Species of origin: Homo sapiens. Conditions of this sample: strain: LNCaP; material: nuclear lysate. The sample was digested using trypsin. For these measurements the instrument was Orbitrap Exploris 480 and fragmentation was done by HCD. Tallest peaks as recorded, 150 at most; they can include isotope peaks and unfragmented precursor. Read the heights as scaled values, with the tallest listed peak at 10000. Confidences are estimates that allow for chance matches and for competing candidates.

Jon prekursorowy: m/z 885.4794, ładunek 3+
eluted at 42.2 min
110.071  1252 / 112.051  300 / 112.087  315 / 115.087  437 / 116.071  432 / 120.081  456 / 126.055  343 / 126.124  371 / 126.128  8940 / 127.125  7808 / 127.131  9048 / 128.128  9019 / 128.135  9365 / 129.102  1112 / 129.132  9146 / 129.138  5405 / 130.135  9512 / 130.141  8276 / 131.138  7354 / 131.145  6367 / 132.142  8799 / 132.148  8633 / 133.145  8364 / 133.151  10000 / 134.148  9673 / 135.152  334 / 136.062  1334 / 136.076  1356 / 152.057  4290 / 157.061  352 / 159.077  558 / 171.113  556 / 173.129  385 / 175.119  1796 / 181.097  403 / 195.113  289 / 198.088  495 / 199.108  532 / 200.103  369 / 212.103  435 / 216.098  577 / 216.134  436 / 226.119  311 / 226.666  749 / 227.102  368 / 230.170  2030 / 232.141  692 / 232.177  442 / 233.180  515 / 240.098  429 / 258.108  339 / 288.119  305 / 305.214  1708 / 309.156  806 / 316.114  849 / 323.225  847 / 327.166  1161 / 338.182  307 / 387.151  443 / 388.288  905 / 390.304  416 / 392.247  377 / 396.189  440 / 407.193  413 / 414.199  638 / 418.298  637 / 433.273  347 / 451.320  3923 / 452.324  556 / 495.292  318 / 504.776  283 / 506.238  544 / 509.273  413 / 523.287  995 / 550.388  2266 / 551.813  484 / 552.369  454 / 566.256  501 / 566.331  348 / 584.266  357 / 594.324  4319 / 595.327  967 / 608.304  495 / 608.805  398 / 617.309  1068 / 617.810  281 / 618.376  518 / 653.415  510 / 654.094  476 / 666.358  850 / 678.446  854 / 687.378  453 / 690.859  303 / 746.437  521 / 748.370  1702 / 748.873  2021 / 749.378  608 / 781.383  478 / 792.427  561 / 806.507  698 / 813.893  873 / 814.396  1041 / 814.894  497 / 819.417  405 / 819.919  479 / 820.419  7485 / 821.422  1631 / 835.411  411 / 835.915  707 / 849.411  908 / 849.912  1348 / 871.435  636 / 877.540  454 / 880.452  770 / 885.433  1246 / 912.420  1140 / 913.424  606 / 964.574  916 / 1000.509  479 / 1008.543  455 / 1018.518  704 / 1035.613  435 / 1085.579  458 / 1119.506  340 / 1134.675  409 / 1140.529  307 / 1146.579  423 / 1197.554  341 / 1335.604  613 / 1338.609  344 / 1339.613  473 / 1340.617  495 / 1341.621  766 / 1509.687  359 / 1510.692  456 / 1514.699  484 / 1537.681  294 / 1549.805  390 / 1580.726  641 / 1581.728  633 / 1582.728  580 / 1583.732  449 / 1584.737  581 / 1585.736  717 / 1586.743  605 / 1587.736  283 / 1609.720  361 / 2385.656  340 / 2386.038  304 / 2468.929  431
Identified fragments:
451.320: y1
550.388: y2
678.446: y3
806.507: y4
877.540: y5
964.574: y6
1035.613: y7
1134.675: y8
392.247: b1
523.287: b2
594.324: b3
820.419: b5
1018.518: b7
1146.579: b8
1000.509: b7-H2O
495.292: a2
566.331: a3
792.427: a5
309.156: int. PTQ-H2O
327.166: int. PTQ
414.199: int. PTQS
305.214: whole tag
126.124: reporter
126.128: reporter
127.125: reporter
127.131: reporter
128.128: reporter
128.135: reporter
129.132: reporter
129.138: reporter
130.135: reporter
130.141: reporter
131.138: reporter
131.145: reporter
132.142: reporter
132.148: reporter
133.145: reporter
133.151: reporter
134.148: reporter
135.152: reporter
452.324: y1 13C
595.327: b3 13C
821.422: b5 13C
Interpretation: [+304.2071]-SMAPEPTQSSTVVASAQQVK[+304.2071]
Estimated probability: 0.99
Modifications: a TMTpro tag on the N-terminus and a TMTpro tag on K20; Chemical formula: C101[13C]14H194N26[15N]4O38S; Theoretical neutral mass: 2653.4242 Da; Precursor error: -3.0 ppm; Bonds covered: 14 of 19; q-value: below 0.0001; Protein match: Bridge-like lipid transfer protein family member 3B (BLTP3B, A0JNW5); Measured neutral mass: 2653.416 Da; Order taken from the database: P4-E5, P6-T7, S9-V12